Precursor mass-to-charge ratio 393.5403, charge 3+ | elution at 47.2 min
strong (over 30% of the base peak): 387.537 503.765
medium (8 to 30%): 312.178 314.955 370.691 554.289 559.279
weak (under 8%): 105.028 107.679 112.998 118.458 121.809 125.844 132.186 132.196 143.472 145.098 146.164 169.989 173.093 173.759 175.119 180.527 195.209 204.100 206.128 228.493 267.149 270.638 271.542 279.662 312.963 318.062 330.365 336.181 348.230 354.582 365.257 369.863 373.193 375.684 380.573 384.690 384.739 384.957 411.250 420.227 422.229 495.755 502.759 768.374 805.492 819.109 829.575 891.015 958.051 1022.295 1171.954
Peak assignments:
ion	m/z
a2	145.098
b2	173.093
y1	175.119
y3 2+	206.128
y4 2+	279.662
y2	312.178
y7 3+	336.181
y8 3+	369.863
b6-H2O 2+	375.684
b6 2+	384.690
precursor-H2O 3+	387.537
y3	411.250
y6 2+	422.229
b8 2+	502.759
y7 2+	503.765
y8 2+	554.289
b6	768.374
Proposed peptide: ATYREFVHR
Confidence: 99%
Also possible: nothing close
Error: -0.1 ppm
Share of listed intensity explained: 61%
Backbone bonds with an ion: 7 of 8
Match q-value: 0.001
Protein match: Protein orai-3 (ORAI3, Q9BRQ5)
Position in protein: 25-33
Organism: Homo sapiens
Measured neutral mass: 1177.599 Da
Order taken from the database: R4-E5

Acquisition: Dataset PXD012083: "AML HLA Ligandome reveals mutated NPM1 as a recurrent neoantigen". Organism of origin: Homo sapiens. Sample details: material: peripheral blood mononuclear cells; clinical group: acute myeloid leukemia; extract: HLA-bound peptides (immunoprecipitation). The experiment did not involve protease digestion of the sample. Ion dissociation was performed by CID.